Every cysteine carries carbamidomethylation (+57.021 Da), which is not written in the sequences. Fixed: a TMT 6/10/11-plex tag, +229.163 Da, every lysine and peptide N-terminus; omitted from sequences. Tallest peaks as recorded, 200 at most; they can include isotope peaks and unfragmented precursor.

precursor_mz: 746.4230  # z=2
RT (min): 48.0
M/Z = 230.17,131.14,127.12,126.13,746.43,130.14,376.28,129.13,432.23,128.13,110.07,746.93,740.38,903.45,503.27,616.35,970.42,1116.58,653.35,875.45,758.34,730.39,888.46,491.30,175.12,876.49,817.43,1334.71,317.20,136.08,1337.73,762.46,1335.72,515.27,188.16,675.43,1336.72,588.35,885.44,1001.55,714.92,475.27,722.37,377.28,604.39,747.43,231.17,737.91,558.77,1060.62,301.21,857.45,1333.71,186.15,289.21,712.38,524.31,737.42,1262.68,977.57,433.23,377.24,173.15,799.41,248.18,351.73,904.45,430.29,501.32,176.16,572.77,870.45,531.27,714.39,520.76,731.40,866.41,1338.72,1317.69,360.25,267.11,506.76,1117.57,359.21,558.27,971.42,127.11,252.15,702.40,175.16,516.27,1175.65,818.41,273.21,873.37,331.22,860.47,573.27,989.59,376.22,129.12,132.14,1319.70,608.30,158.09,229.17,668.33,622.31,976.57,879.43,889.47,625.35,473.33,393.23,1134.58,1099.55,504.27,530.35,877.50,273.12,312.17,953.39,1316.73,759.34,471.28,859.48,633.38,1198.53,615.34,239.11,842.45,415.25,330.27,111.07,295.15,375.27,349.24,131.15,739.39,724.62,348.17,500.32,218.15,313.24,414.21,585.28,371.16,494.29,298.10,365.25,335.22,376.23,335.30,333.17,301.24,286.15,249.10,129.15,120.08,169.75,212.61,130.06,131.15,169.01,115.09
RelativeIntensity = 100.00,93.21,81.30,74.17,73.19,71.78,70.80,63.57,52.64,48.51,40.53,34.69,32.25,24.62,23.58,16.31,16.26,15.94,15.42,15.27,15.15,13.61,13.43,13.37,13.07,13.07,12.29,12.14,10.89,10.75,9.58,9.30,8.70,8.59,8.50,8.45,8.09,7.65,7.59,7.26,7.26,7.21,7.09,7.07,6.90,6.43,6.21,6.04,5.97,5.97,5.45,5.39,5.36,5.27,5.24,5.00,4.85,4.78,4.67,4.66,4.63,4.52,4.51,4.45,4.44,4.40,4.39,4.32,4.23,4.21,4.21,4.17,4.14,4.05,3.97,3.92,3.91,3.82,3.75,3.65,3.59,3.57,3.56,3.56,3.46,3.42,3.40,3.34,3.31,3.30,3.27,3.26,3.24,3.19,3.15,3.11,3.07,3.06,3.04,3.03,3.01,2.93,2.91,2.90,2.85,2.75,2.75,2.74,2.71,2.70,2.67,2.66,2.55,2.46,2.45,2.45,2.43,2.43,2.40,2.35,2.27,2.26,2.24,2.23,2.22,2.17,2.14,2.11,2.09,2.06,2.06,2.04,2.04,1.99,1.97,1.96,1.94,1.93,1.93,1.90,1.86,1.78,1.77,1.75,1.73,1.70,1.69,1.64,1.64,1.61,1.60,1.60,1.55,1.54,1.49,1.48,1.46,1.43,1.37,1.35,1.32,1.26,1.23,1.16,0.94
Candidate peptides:
  SDALNSAIDK: almost certain, 99%
Calculated monoisotopic mass: 1490.8346 Da | Precursor error: -2.1 ppm | Order taken from the database: none
Peak identities: 230.17 = tag ion, 131.14 = tag reporter, 127.12 = tag reporter, 126.13 = tag reporter, 746.43 = precursor^2, 130.14 = tag reporter, 376.28 = y(1), 129.13 = tag reporter, 432.23 = b(2), 128.13 = tag reporter, 746.93 = precursor^2 13C, 503.27 = b(3), 616.35 = b(4), 1116.58 = b(9), 730.39 = b(5), 888.46 = b(7), 491.30 = y(2), 817.43 = b(6), 317.20 = b(1), 762.46 = y(5), 675.43 = y(4), 588.35 = a(4), 1001.55 = b(8), 475.27 = a(3), 377.28 = y(1) 13C, 604.39 = y(3), 747.43 = precursor^2 13C2, 231.17 = tag ion 13C, 737.91 = precursor-17^2, 1060.62 = y(8), 289.21 = a(1), 712.38 = b(5)-18, 737.42 = precursor-18^2, 433.23 = b(2) 13C, 799.41 = b(6)-18, 870.45 = b(7)-18, 731.40 = b(5) 13C, 1117.57 = b(9) 13C, 702.40 = a(5), 1175.65 = y(9), 860.47 = a(7), 989.59 = y(7), 132.14 = tag reporter 13C, 889.47 = b(7) 13C, 1099.55 = b(9)-17, 504.27 = b(3) 13C, 273.12 = int(NSA), 859.48 = y(6)-17, 131.15 = tag reporter

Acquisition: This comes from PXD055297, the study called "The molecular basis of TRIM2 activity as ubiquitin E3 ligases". The study covers Homo sapiens and Mus musculus. The sample: method: TMT isobaric labelling, high pH reversed-phase fractionation, nanoLC-MS/MS DDA; fraction: fraction 10. The protein sample was treated with trypsin for digestion. Precursors were fragmented using HCD.